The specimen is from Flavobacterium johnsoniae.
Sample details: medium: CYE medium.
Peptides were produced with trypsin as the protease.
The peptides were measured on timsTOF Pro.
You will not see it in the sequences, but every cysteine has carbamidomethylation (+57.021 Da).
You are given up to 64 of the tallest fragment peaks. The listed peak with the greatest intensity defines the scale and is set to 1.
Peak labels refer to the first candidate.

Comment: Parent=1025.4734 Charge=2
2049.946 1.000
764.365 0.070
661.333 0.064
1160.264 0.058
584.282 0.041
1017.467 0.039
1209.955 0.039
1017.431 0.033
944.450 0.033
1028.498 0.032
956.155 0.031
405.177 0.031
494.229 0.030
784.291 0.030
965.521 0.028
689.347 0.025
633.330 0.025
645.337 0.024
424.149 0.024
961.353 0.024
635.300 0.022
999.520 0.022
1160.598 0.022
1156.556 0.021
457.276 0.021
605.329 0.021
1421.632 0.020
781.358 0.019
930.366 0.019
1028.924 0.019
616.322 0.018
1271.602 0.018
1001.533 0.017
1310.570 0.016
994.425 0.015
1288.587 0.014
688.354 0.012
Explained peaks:
m/z 457.276: y4
m/z 661.333: y6 +GM(ox)
m/z 633.330: b6
m/z 764.365: b7 +M
m/z 605.329: a6
m/z 2049.946: prec
Rank 1: LGLGYEMPCGPVDGM(ox)NPVK
ID confidence: about even, 60%
Measured neutral mass: 2048.932 Da